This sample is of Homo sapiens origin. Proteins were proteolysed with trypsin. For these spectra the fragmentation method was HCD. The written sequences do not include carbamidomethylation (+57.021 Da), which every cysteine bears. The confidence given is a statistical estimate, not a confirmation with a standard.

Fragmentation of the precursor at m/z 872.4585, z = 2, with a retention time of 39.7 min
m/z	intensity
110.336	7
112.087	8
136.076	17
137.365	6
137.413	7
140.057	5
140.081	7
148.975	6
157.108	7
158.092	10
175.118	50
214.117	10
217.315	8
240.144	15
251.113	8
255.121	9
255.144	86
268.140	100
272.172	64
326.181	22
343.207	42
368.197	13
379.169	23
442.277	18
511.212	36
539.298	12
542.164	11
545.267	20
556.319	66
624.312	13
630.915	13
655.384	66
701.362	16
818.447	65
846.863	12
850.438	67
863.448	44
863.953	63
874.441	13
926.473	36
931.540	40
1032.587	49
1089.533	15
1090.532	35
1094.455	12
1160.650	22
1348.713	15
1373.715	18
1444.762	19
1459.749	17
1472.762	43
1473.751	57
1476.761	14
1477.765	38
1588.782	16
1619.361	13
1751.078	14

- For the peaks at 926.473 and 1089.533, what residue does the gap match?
  They sit 163.060 apart, and that matches tyrosine (Y) (residue mass 163.063).

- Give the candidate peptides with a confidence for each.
  #1 [Gln->pyro-Glu]-QRQSTQTLYVNVAPR (99%)

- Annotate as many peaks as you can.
  175.118 → y1
272.172 → y2
343.207 → y3
442.277 → y4
556.319 → y5
655.384 → y6
818.447 → y7
931.540 → y8
1032.587 → y9
1160.650 → y10
1348.713 → y12
1476.761 → y13
268.140 → b2
926.473 → b8
1089.533 → b9
545.267 → b9(2+)
701.362 → b12(2+)
1472.762 → b13
157.108 → y1-18
158.092 → y1-17
255.144 → y2-17
326.181 → y3-17
539.298 → y5-17
1459.749 → y13-17
251.113 → b2-17
379.169 → b3-17
240.144 → a2
368.197 → a3
1444.762 → a13
863.448 → precursor-18(2+)
863.953 → precursor-17(2+)
214.117 → internal-VN
112.087 → Imm-R-17
136.076 → Imm-Y

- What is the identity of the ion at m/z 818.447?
  m/z 818.447 is identified as y7, representing the last 7 residues (YVNVAPR), charge 1+.

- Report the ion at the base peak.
  m/z 268.140, ion b2, the first 2 residues (QR), charge 1+.

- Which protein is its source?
  Vascular cell adhesion protein 1 (VCAM1, P19320), residues 498 to 512.

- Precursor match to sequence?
  By calculation the m/z is 872.4605, which means an error of -2.3 ppm.